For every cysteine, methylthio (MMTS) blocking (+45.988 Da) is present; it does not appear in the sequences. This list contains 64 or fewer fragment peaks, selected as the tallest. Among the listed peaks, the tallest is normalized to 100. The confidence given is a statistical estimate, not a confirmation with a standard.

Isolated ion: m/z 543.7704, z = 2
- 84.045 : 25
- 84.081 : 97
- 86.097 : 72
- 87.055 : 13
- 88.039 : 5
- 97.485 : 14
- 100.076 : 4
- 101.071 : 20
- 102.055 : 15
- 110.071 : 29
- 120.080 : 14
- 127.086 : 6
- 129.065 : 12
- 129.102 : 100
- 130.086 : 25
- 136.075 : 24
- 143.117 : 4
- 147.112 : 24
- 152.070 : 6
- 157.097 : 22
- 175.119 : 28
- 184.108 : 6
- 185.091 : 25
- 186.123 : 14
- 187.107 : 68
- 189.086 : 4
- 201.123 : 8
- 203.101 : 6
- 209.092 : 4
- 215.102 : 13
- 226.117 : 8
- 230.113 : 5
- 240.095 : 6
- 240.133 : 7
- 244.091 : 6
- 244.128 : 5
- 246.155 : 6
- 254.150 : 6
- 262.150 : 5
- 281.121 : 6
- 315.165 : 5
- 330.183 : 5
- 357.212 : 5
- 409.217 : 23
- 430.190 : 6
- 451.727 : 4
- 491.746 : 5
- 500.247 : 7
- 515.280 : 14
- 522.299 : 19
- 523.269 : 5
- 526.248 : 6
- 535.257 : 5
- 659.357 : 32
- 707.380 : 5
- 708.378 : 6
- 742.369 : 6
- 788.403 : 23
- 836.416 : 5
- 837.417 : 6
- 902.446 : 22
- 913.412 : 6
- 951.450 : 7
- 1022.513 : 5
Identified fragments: 175.119 (y1 +R), 262.150 (y2 +S), 409.217 (y3 +F), 522.299 (y4 +I), 659.357 (y5 +H), 330.183 (y5++), 788.403 (y6 +E), 902.446 (y7 +N), 451.727 (y7++), 500.247 (y8++ +P), 185.091 (b2 +SP), 491.746 (y8-NH3++), 281.121 (b3-H2O), 157.097 (a2), 535.257 (prec-NH3++), 84.045 (E-H2O immonium), 86.097 (L/I immonium), 87.055 (N immonium), 102.055 (E immonium), 110.071 (H immonium), 120.080 (F immonium)
Best hit: SPNEHIFSR (confidence 99%)
Modifications: none; Elemental formula: C47H71N15O15; Mass error: +0.8 ppm; Cleavages seen: 8 of 8; From protein: Protein kinase C-like 1 (PKC1, P24583); Location: 93-101; Taxon: Saccharomyces cerevisiae; Stretches of unproven order: none

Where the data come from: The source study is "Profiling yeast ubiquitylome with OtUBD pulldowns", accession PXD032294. Organism(s): Saccharomyces cerevisiae. Sample conditions: material: whole cell lysate, affinity pulldown eluate; medium: YPD; time: mid-exponential phase. Enzymatic digestion was performed using trypsin. The peptides were measured on Q Exactive.